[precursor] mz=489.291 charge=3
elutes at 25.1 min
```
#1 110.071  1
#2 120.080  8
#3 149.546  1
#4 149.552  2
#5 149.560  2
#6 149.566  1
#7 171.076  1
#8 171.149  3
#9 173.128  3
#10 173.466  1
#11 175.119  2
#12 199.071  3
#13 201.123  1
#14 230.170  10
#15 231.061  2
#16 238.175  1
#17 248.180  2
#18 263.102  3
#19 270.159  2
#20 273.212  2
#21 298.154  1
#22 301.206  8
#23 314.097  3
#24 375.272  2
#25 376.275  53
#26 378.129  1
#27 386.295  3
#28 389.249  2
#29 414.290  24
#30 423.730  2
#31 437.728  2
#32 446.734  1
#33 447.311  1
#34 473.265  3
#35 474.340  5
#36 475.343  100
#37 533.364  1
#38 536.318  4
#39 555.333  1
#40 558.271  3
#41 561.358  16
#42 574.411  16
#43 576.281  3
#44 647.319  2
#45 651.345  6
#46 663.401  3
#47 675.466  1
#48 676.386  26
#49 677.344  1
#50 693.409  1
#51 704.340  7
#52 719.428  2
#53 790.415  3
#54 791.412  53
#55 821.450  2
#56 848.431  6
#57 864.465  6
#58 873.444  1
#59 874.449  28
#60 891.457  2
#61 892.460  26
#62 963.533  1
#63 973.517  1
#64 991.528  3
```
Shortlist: {"[TMT6plex]-AIFDDTVVK[TMT6plex]": 0.99}
Modified residues: a TMT 6/10/11-plex tag on the N-terminus and a TMT 6/10/11-plex tag on K9; Theoretical neutral mass: 1464.8594 Da; Explained intensity: 81%; Backbone bonds with an ion: 8 of 8; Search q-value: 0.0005; Precursor neutral mass: 1464.851 Da; Order taken from the database: none
Peak identities: 120.080 -> imm(F); 173.128 -> int(TV-CO); 201.123 -> int(TV); 230.170 -> tag ion; 231.061 -> int(DD); 238.175 -> y2^2; 263.102 -> int(FD); 273.212 -> a1; 301.206 -> b1; 376.275 -> y1; 378.129 -> int(FDD); 386.295 -> a2; 414.290 -> b2; 475.343 -> y2; 533.364 -> a3; 561.358 -> b3; 574.411 -> y3; 676.386 -> b4; 791.412 -> b5; 864.465 -> a6; 874.449 -> b6-H2O; 892.460 -> b6; 963.533 -> a7; 973.517 -> b7-H2O; 991.528 -> b7

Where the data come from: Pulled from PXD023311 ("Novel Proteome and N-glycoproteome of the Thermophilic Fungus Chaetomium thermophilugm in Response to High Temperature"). Origin (species): Thermochaetoides thermophila. Experimental condition: strain: CGMCC 3.17990; material: mycelium; medium: CCM medium; time: 3 days growth; temperature: 30, 50 and 55 °C mixed in one TMT set; fraction: 18. Enzyme used for proteolysis: trypsin. The spectra come from Q Exactive Plus, and fragmentation was by HCD.